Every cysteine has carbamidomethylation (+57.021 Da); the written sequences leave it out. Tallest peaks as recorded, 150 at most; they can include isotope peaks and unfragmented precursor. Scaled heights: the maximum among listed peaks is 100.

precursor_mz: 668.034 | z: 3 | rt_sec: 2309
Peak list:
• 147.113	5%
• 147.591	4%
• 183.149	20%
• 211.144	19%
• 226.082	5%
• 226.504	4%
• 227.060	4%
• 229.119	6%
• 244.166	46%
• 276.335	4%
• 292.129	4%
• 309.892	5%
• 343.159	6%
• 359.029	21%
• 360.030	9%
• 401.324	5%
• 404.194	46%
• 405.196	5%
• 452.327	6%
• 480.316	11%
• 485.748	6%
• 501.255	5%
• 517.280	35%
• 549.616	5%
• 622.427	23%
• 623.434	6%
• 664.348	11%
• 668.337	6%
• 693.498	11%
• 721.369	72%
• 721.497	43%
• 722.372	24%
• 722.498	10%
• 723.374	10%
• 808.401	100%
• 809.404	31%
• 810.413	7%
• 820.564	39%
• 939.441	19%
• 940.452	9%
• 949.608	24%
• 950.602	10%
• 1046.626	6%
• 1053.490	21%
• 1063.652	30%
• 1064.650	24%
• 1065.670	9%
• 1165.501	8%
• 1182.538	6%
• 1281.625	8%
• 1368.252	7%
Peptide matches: {"KLPIIGVVENMSGFICPK": 0.99}
Molecular formula: C91H152N22O24S2; Calculated mass: 2001.0791 Da; Neutral mass: 2001.080 Da; Order not fixed by the main ion series: K1-I4, I5-G6
Fragment matches: 147.11 [y1 +K], 244.17 [y2 +P], 404.19 [y3 +C], 517.28 [y4 +I], 664.35 [y5 +F], 721.37 [y6 +G], 808.40 [y7 +S], 939.44 [y8 +M], 1053.49 [y9 +N], 1182.54 [y10 +E], 452.33 [b4], 622.43 [b6 +IG], 721.50 [b7 +V], 820.56 [b8 +V], 949.61 [b9 +E], 1063.65 [b10 +N], 1165.50 [y10-NH3], 1046.63 [b10-NH3], 693.50 [a7], 183.15 [int(LP-CO)], 211.14 [int(LP)], 229.12 [int(VE)], 292.13 [int(SGF)], 343.16 [int(VEN)], 480.32 [int(PIIGV)], 405.20 [y3 isotope], 623.43 [b6 isotope], 722.37 [y6 isotope], 722.50 [b7 isotope], 723.37 [y6 2nd isotope], 809.40 [y7 isotope], 810.41 [y7 2nd isotope], 940.45 [y8 isotope], 1064.65 [b10 isotope]

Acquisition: The sample was obtained from Homo sapiens. Conditions of this sample: run type: fraction series; strain: Hep3B; material: cells; health: hepatocellular carcinoma; method: Q Exactive, data-dependent LC-MS/MS; fraction: fraction 24. Fragmentation mode: HCD.